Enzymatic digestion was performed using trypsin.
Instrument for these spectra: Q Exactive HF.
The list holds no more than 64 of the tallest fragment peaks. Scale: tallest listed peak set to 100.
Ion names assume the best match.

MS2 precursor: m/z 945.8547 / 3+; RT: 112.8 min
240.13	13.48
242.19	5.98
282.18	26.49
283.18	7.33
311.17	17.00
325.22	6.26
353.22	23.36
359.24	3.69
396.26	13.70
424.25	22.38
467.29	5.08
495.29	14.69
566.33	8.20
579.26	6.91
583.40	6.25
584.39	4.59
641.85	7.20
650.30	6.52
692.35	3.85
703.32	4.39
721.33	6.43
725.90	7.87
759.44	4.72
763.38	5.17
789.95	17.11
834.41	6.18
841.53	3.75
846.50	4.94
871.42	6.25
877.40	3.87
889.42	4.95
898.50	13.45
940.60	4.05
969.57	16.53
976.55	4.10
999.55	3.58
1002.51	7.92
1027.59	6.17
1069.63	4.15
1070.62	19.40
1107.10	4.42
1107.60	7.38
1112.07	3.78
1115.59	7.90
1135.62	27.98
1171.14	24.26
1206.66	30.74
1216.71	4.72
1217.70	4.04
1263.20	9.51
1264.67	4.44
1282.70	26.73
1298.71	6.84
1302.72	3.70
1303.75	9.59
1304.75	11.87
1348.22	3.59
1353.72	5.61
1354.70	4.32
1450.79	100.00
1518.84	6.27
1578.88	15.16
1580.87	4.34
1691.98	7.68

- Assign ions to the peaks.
  359.24 is y3+ +LAR | 759.44 is y7+ | 969.57 is y9+ +PL | 1070.62 is y10+ +T | 1282.70 is y12+ +PD | 641.85 is y12++ | 1353.72 is y13+ +A | 1450.79 is y14+ +P | 725.90 is y14++ | 1578.88 is y15+ +K | 789.95 is y15++ | 1691.98 is y16+ +I | 846.50 is y16++ | 976.55 is y18++ +FI | 1107.10 is y20++ +C(cam)T | 1135.62 is y21++ +G | 1171.14 is y22++ +A | 1206.66 is y23++ +A | 1263.20 is y24++ +L | 1298.71 is y25++ +A | 240.13 is b3+ +AAP | 311.17 is b4+ +A | 424.25 is b5+ +L | 495.29 is b6+ +A | 566.33 is b7+ +A | 1264.67 is y12-H2O+ | 396.26 is a5+ | 467.29 is a6+ | 242.19 is IK internal | 282.18 is PAL internal | 353.22 is APAL internal | 1107.60 is y20++ iso1

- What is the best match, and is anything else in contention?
  AAPALAAGC(cam)TFIIKPAPDTPLSALELAR, 0.99

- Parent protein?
  Aldehyde dehydrogenase (BATR1942_20665, A0ABN3ZJD4), residues 144 to 171.

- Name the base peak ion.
  The peak at m/z 1450.79 comes from y14+, that is, the last 14 residues (PAPDTPLSALELAR), charge 1+.